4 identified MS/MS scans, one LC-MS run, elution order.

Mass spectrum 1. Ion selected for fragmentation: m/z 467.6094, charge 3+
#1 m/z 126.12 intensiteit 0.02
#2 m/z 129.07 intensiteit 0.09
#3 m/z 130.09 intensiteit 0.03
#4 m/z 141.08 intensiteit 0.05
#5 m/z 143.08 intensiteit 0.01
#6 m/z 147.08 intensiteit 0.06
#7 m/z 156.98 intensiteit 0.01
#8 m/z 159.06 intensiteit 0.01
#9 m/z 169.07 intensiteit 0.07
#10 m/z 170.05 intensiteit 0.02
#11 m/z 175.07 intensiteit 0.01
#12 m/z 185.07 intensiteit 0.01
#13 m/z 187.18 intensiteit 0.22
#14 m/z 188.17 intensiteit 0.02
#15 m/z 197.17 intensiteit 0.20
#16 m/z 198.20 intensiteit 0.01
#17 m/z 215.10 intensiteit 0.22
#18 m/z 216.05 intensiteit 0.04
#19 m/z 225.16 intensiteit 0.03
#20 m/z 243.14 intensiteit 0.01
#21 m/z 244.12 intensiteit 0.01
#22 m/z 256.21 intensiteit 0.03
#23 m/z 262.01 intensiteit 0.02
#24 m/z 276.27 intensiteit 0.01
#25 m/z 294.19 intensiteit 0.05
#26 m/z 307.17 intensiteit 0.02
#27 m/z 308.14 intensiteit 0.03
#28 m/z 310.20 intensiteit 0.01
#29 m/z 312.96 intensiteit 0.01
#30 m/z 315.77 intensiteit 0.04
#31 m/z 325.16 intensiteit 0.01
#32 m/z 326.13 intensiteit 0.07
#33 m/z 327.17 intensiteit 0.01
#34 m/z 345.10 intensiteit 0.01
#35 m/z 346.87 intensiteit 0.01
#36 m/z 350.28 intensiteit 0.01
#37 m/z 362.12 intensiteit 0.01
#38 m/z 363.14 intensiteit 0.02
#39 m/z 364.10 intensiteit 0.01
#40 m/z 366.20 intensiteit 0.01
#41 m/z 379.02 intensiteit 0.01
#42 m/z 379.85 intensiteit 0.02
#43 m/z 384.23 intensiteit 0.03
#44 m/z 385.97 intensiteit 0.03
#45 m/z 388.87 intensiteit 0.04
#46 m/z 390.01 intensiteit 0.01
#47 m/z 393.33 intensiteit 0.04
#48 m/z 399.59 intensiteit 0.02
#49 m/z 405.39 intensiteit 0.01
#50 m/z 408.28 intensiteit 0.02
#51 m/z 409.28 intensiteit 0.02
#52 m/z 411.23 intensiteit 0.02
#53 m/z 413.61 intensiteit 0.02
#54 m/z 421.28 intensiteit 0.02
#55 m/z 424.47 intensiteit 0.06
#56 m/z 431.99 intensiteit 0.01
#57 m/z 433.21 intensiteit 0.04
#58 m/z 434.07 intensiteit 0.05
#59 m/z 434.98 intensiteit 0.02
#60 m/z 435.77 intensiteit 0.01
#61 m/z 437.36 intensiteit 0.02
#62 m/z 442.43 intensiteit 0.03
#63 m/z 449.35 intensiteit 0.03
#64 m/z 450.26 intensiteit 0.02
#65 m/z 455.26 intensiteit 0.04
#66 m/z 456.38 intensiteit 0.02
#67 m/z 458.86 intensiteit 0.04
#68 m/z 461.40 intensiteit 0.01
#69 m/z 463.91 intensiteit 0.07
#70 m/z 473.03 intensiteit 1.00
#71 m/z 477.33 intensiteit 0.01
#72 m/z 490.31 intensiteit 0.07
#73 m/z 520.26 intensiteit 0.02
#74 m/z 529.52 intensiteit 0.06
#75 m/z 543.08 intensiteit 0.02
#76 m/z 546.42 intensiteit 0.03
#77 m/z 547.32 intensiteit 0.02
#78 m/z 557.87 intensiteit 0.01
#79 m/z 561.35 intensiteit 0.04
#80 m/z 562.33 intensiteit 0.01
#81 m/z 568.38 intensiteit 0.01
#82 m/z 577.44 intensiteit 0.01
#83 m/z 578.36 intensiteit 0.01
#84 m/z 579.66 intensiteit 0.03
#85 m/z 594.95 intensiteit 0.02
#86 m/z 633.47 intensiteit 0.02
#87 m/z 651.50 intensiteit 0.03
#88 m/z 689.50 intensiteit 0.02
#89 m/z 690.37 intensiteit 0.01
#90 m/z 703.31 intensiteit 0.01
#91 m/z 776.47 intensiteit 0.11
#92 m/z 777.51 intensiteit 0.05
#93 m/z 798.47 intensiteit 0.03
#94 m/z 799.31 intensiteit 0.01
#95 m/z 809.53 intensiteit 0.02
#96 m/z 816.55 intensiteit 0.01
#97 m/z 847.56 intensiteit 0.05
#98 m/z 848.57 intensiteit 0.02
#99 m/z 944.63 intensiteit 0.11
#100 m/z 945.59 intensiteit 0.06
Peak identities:
- 147.08: y1 +K
- 294.19: y2 +F
- 393.33: y3 +V
- 197.17: y3^2+
- 490.31: y4 +P
- 561.35: y5 +A
- 776.47: y7 +SK
- 388.87: y7^2+
- 847.56: y8 +A
- 944.63: y9 +P
- 473.03: y9^2+
- 529.52: y10^2+ +I
- 129.07: y1-H2O
- 225.16: b2-H2O
- 215.10: a2
- 562.33: y5 isotope
- 777.51: y7 isotope
- 848.57: y8 isotope
- 945.59: y9 isotope
Proposed peptide: EITIPASKAPVFK
Assignment confidence: near certain
Also possible: none found

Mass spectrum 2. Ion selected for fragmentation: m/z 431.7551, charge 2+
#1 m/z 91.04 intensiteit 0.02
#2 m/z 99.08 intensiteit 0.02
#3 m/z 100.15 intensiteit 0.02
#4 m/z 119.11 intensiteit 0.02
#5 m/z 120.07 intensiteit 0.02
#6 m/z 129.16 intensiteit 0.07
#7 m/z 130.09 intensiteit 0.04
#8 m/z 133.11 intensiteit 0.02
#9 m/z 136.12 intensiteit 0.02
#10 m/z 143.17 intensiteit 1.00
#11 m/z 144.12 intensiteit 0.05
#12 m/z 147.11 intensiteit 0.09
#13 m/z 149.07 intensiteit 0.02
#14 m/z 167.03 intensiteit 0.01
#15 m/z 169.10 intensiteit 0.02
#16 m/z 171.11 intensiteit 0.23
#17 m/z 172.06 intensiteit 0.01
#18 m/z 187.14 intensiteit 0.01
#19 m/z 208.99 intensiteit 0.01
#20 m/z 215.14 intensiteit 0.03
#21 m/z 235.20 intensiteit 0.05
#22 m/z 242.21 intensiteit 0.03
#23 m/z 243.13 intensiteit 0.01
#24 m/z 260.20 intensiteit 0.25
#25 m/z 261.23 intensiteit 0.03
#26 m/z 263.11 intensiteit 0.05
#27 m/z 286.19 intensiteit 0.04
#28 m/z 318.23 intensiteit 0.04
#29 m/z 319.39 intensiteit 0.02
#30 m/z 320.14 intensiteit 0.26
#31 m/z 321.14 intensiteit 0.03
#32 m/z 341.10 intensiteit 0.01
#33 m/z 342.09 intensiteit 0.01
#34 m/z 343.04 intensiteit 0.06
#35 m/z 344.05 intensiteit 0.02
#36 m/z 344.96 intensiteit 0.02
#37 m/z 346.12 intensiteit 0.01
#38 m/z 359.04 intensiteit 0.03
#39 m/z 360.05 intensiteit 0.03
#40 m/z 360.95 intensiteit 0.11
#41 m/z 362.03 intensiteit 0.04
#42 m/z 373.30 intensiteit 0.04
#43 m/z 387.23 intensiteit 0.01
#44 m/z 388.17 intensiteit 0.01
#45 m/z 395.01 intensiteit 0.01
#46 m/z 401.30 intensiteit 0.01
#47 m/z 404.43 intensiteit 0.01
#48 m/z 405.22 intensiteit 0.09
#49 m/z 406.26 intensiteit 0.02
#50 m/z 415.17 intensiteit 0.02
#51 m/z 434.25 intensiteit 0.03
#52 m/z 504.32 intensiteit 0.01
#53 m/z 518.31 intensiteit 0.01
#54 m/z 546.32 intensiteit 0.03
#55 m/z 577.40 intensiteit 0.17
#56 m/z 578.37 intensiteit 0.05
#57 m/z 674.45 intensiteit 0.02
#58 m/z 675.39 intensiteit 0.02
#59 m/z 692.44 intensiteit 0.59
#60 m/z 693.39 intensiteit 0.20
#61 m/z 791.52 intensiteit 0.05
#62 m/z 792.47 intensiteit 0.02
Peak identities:
- 147.11: y1 +K
- 260.20: y2 +L
- 373.30: y3 +I
- 577.40: y5 +FG
- 692.44: y6 +D
- 791.52: y7 +V
- 171.11: b2 +AV
- 286.19: b3 +D
- 129.16: y1-H2O
- 242.21: y2-H2O
- 674.45: y6-H2O
- 415.17: b4-H2O
- 143.17: a2
- 405.22: a4
- 578.37: y5 isotope
- 693.39: y6 isotope
- 792.47: y7 isotope
Proposed peptide: AVDFGILK
Assignment confidence: near certain
Also possible: none found

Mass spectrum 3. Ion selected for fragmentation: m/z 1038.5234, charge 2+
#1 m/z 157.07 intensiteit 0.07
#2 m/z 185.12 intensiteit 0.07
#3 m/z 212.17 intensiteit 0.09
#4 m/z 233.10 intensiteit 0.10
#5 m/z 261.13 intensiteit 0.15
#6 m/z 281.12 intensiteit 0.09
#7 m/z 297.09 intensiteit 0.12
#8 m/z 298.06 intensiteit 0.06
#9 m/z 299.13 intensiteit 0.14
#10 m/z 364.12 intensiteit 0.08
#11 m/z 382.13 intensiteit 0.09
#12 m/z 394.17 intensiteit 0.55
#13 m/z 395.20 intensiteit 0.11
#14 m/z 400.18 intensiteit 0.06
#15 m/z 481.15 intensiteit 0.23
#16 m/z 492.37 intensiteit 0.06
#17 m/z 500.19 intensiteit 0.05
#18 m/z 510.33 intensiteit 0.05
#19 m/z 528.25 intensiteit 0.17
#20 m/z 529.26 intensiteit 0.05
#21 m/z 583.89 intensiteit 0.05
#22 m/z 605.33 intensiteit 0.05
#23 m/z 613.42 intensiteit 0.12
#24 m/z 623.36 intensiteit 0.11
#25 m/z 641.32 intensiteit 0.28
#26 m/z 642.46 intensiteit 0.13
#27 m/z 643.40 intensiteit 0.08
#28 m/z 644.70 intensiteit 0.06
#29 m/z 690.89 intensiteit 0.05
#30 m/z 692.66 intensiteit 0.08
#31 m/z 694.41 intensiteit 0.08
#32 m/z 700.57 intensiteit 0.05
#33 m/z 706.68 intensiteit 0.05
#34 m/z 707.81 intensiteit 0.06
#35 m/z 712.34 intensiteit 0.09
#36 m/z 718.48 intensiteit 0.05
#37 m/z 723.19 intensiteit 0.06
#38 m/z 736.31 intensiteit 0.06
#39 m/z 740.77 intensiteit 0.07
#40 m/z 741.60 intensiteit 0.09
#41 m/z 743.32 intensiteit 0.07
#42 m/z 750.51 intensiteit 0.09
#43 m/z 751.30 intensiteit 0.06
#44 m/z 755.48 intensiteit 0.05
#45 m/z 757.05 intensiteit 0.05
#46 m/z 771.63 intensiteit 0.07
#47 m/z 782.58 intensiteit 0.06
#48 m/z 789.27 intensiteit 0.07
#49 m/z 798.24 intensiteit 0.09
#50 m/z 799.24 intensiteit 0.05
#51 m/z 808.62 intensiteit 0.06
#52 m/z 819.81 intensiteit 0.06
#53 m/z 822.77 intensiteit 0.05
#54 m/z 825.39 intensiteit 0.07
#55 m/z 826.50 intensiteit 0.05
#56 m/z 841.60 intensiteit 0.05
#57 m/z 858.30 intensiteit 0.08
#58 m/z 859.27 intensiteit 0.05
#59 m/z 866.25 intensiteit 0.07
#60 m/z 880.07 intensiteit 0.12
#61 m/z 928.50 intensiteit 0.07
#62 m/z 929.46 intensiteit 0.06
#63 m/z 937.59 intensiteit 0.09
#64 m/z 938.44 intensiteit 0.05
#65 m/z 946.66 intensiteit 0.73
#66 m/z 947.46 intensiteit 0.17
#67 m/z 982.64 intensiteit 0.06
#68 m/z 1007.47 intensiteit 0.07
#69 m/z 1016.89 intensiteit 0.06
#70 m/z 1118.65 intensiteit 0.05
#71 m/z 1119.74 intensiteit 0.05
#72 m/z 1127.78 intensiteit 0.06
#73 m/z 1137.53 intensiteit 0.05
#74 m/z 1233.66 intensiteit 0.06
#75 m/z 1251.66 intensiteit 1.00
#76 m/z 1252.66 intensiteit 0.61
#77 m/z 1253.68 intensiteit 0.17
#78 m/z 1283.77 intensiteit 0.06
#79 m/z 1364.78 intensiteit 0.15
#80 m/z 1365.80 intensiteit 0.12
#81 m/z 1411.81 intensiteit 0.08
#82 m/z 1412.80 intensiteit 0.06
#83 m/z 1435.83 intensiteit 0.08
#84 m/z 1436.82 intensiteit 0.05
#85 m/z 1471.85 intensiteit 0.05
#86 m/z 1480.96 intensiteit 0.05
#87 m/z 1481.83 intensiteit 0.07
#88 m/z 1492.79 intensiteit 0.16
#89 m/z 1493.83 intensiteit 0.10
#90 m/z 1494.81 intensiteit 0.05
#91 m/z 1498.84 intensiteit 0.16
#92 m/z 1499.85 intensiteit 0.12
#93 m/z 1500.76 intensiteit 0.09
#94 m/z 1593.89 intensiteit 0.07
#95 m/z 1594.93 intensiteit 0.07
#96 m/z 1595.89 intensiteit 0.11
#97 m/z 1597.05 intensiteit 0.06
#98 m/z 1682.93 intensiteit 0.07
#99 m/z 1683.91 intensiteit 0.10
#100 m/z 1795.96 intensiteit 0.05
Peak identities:
- 297.09: y2 +YD
- 394.17: y3 +P
- 481.15: y4 +S
- 1007.47: y9
- 1251.66: y11 +PF
- 1364.78: y12 +I
- 1435.83: y13 +A
- 718.48: y13^2+
- 1492.79: y14 +G
- 1593.89: y15 +T
- 946.66: y19^2+
- 185.12: b2 +LA
- 641.32: b8
- 712.34: b9 +A
- 825.39: b10 +I
- 1595.89: b17
- 1682.93: b18 +S
- 1137.53: y10-NH3
- 1233.66: y11-H2O
- 937.59: y19-H2O^2+
- 623.36: b8-H2O
- 694.41: b9-H2O
- 157.07: a2
- 613.42: a8 or b13^2+
- 395.20: y3 isotope
- 642.46: b8 isotope
- 826.50: b10 isotope
- 1252.66: y11 isotope
- 1365.80: y12 isotope
- 1436.82: y13 isotope
- 1493.83: y14 isotope
- 1594.93: y15 isotope
- 1597.05: b17 isotope
Proposed peptide: LAPGGSTGAIPFRIEGASPYD
Assignment confidence: near certain
Also possible: none found

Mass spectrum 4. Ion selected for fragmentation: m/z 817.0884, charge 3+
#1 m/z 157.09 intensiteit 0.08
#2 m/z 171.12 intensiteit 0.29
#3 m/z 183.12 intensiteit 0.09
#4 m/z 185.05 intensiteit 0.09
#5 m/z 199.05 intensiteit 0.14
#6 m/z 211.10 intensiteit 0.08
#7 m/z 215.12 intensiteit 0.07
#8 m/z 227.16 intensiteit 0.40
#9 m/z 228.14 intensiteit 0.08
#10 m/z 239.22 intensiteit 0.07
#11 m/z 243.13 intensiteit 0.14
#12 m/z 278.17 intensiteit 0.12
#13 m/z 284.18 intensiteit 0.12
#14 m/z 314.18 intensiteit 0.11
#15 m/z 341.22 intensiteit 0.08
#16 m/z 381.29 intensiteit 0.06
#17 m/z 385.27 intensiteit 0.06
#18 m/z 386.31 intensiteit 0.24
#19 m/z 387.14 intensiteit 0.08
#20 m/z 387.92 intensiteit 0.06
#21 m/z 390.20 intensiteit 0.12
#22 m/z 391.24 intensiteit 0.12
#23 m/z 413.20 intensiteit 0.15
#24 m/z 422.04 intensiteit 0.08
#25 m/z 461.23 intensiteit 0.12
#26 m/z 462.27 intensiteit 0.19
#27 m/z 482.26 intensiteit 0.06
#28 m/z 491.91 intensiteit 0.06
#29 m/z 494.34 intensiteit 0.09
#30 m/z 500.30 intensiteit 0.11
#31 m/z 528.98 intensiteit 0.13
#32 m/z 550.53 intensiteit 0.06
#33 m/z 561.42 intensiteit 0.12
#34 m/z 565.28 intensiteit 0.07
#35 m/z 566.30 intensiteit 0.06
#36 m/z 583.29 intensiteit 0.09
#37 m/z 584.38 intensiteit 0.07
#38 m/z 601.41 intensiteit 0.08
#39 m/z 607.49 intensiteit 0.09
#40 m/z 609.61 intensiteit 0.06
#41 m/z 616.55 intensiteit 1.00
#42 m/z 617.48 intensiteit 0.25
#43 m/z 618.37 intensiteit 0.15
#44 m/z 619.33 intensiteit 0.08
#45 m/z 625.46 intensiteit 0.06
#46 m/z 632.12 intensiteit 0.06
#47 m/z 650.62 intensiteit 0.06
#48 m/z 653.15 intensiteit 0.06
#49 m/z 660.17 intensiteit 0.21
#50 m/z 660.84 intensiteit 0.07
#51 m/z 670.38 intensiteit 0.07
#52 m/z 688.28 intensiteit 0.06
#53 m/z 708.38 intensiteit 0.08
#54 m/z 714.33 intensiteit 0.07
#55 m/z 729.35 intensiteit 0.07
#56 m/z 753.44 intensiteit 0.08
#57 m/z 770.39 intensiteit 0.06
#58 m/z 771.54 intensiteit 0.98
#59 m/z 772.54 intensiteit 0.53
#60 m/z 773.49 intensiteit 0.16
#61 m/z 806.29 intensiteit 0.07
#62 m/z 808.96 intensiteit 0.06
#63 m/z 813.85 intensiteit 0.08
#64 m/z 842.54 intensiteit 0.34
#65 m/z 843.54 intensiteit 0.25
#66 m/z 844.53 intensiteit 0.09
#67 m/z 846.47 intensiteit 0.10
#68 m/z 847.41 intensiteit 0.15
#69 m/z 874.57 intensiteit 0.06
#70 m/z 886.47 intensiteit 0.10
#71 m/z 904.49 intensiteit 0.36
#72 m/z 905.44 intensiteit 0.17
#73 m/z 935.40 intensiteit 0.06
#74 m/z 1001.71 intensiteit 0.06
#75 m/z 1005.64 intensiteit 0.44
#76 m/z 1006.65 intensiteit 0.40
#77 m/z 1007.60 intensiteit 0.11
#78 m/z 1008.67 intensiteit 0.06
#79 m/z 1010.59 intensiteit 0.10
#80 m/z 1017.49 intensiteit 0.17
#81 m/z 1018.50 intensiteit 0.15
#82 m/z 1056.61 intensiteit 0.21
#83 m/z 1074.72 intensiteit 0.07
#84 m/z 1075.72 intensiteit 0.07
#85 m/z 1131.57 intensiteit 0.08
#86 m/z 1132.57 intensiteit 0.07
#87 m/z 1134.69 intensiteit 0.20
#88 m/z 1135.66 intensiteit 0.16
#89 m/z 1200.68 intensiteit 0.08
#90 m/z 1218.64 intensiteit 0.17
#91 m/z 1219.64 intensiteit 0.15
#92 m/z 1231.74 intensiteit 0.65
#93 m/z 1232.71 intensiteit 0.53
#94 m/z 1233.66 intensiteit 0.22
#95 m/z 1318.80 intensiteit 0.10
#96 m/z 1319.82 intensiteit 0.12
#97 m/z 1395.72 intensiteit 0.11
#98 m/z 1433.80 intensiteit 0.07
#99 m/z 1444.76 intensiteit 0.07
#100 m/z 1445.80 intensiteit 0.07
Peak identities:
- 278.17: y2 +MK
- 391.24: y3 +L
- 462.27: y4 +A
- 561.42: y5 +V
- 771.54: y7 +PI
- 386.31: y7^2+
- 842.54: y8 +A
- 422.04: y8^2+
- 1005.64: y9 +Y
- 1134.69: y10 +E
- 1231.74: y11 +P
- 616.55: y11^2+
- 1318.80: y12 +S
- 660.17: y12^2+
- 171.12: b2 +VA
- 284.18: b3 +L
- 413.20: b4 +E
- 500.30: b5 +S
- 601.41: b6 +T
- 688.28: b7 +S
- 904.49: b9 +TD
- 1017.49: b10 +I
- 1131.57: b11 +N
- 1218.64: b12 +S
- 1444.76: b14 +PE
- 753.44: y7-H2O
- 607.49: y11-H2O^2+
- 1074.72: y20-H2O^2+
- 482.26: b5-H2O
- 583.29: b6-H2O
- 670.38: b7-H2O
- 886.47: b9-H2O
- 385.27: a4
- 772.54: y7 isotope
- 905.44: b9 isotope
- 1132.57: b11 isotope
- 1135.66: y10 isotope
- 1219.64: b12 isotope
- 1232.71: y11 isotope
- 1445.80: b14 isotope
Proposed peptide: VALESTSTDINSPEYAPIVALMK
Assignment confidence: near certain
Also possible: none found

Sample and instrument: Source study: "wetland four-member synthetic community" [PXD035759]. Sample conditions: organism: Ruminiclostridium cellulolyticum + Desulfovibrio vulgaris + Methanospirillum hungatei + Methanosaeta concilii; strain: H10 + Hildenborough + JF-1 + GP6; material: cells (quad-culture cell pellet); medium: modified VM medium with 10 g/L cellulose. Proteolytic enzyme: trypsin. Spectra were recorded on LTQ Orbitrap Elite using HCD fragmentation. The fragment scans are low resolution (about ±0.5 m/z).